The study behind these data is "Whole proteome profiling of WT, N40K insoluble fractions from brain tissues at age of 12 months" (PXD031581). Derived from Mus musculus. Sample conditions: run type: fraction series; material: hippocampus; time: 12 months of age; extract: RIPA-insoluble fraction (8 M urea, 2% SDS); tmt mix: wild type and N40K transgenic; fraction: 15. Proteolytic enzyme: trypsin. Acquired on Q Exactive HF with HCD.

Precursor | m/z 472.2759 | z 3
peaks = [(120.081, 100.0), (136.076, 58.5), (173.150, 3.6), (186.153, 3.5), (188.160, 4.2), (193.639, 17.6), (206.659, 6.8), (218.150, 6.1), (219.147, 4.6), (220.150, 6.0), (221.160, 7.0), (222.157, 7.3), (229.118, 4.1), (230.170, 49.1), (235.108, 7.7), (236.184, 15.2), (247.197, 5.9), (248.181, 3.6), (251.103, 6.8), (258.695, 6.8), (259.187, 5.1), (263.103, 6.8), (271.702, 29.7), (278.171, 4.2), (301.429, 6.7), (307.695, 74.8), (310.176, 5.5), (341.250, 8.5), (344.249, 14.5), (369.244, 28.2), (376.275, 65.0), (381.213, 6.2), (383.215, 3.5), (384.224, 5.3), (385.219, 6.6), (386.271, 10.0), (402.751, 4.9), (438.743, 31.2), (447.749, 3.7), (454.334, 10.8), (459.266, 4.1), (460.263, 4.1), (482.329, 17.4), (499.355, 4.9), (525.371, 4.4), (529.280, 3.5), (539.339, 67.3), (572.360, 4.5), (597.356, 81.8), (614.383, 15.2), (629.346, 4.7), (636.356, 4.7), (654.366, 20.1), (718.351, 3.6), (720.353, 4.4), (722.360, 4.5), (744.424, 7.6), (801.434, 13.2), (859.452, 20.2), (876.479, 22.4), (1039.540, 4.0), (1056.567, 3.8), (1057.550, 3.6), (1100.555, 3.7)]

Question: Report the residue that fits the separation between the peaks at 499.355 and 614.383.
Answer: Difference 115.028, in line with aspartate (D) (residue mass 115.027).

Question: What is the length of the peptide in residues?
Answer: The peptide has 7 residues.

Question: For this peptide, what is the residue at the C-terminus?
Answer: Lysine (K)

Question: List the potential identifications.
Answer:
1. [+229.1629]-RLDFDYK[+229.1629] (99%)

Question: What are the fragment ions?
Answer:
- 120.081: Imm-F
- 136.076: Imm-Y
- 193.639: b1^2
- 229.118: internal LD
- 230.170: tag ion
- 235.108: internal DF-CO
- 263.103: internal DF
- 307.695: b3^2
- 376.275: y1
- 386.271: b1
- 438.743: b5^2
- 482.329: b2-NH3
- 499.355: b2
- 539.339: y2
- 597.356: b3-NH3
- 614.383: b3
- 636.356: y3-H2O
- 654.366: y3
- 744.424: b4-NH3
- 801.434: y4
- 859.452: b5-NH3
- 876.479: b5
- 1039.540: b6

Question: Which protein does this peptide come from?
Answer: Endophilin-A2 (Sh3gl1, Q62419), residues 165 to 171; it is shared, with other genes numbering 1.

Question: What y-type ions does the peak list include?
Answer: y1, y2, y3 and y4.